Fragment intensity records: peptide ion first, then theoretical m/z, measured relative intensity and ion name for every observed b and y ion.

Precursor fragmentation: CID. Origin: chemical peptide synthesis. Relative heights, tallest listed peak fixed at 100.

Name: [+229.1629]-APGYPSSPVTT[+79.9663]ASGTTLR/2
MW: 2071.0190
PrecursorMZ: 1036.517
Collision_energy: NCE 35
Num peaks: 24
301.2073 2 b(1)
455.2816 1 b(3)
547.3198 2 y(5)
618.3448 7 b(4)
634.3519 2 y(6)
635.8056 2 y(12)^2
705.3890 9 y(7)
715.3976 1 b(5)
727.8480 9 y(14)^2
802.4297 2 b(6)
837.8904 4 y(16)^2
886.4030 6 y(8)
889.4617 5 b(7)
987.4507 100 y(9)
1085.5829 3 b(9)
1086.5190 1 y(10)
1183.5719 3 y(11)
1186.6306 2 b(10)
1270.6039 4 y(12)
1357.6359 2 y(13)
1454.6887 5 y(14)
1674.7734 2 y(16)
1771.8262 3 y(17)
1897.9146 1 b(17)

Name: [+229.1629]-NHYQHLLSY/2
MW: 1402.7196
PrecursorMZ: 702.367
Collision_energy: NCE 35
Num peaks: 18
269.1132 4 y(2)
344.2131 2 b(1)
382.1973 1 y(3)
386.7006 4 b(4)^2
455.2301 100 b(5)^2
481.2720 7 b(2)
495.2813 2 y(4)
511.7721 91 b(6)^2
568.3141 87 b(7)^2
611.8301 72 b(8)^2
632.3402 12 y(5)
644.3354 12 b(3)
760.3988 2 y(6)
772.3940 29 b(4)
909.4529 15 b(5)
923.4622 3 y(7)
1022.5369 7 b(6)
1060.5210 1 y(8)

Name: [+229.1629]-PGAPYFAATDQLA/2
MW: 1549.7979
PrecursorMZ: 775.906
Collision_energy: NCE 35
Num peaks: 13
455.2816 57 b(3)
547.2722 43 y(5)
618.3093 43 y(6)
689.3464 29 y(7)
715.3976 57 b(5)
836.4149 29 y(8)
862.4661 43 b(6)
933.5032 71 b(7)
1004.5403 100 b(8)
1096.5310 29 y(10)
1105.5880 29 b(9)
1220.6149 14 b(10)
1348.6735 14 b(11)

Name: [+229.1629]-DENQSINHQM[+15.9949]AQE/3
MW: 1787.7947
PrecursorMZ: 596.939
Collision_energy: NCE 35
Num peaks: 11
276.1190 2 y(2)
347.1561 2 y(3)
494.1915 1 y(4)
584.2832 2 b(8)^2
588.2827 9 b(3)
648.3125 3 b(9)^2
716.3412 1 b(4)
721.8302 27 b(10)^2
722.8097 5 y(12)^2
757.3488 43 b(11)^2
821.3781 100 b(12)^2